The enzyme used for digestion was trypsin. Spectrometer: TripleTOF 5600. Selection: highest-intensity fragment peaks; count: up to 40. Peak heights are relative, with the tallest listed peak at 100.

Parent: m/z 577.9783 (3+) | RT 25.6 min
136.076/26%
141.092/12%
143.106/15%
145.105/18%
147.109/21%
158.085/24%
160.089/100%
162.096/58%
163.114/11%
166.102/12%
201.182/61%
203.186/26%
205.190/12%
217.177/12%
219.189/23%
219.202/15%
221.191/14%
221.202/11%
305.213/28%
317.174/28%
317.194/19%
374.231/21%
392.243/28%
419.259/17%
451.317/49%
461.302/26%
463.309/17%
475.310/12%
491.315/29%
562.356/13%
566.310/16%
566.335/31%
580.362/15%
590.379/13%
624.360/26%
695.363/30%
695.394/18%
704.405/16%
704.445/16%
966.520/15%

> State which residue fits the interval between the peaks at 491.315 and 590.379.
A difference of 99.064 is observed; it matches valine (V), residue mass 99.068.

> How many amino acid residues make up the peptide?
Residues: 9.

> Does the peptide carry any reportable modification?
Yes. Present: an iTRAQ 8-plex tag on the N-terminus, oxidation on M5 and an iTRAQ 8-plex tag on K9.

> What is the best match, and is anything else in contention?
[iTRAQ8plex]-SVVNM[Oxidation]EWDK[iTRAQ8plex]
Certainty: 98%
Also possible: none

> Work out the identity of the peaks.
y1+	451.317
b2+	491.315
b1+	392.243
whole tag	305.213
b3+	590.379

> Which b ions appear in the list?
b1, b2 and b3.

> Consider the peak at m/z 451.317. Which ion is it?
m/z 451.317 = y1+; the last residue (K), charge 1+.

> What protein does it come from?
Bifunctional glutamate/proline--tRNA ligase (Eprs1, Q8CGC7), residues 483 to 491.